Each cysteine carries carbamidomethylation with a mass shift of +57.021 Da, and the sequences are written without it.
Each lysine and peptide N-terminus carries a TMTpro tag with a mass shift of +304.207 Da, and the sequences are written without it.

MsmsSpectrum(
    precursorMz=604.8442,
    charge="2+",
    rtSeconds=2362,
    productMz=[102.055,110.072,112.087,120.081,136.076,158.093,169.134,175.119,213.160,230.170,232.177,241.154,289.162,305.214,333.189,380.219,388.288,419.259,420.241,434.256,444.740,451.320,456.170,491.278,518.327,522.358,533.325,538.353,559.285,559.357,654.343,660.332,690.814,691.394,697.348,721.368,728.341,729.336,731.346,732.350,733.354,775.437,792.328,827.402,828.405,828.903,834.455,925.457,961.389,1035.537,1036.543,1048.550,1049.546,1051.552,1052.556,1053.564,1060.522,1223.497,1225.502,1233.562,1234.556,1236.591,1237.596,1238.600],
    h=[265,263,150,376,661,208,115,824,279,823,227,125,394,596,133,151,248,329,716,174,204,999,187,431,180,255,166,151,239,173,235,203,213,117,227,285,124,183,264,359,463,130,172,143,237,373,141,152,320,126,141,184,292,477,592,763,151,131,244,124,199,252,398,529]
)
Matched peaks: y1 (175.119) | y5 (559.357) | y7 (775.437) | b1 (434.256) | b4 (721.368) | b5 (834.455) | y1-NH3 (158.093) | imm E (102.055) | imm R-NH3 (112.087) | whole tag (305.214)
Putative peptide: ESEAILSR
Estimated probability: 90%
Mods: only the fixed ones | Error: +0.4 ppm | Share of listed intensity explained: 16% | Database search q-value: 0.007 | Precursor neutral mass: 1207.674 Da | Order not shown by the fragments: S2-E3, L6-S7

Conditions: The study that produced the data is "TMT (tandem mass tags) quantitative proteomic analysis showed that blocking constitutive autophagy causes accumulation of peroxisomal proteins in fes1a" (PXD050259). The sample comes from Arabidopsis thaliana. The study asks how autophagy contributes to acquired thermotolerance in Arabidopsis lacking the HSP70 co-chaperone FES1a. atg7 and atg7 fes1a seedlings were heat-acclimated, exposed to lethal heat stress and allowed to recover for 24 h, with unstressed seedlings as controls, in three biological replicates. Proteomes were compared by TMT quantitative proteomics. Recorded for this sample: material: seedlings; medium: MS solid medium. Protease used: trypsin. MS2 spectra: HCD, acquired on Q Exactive HF.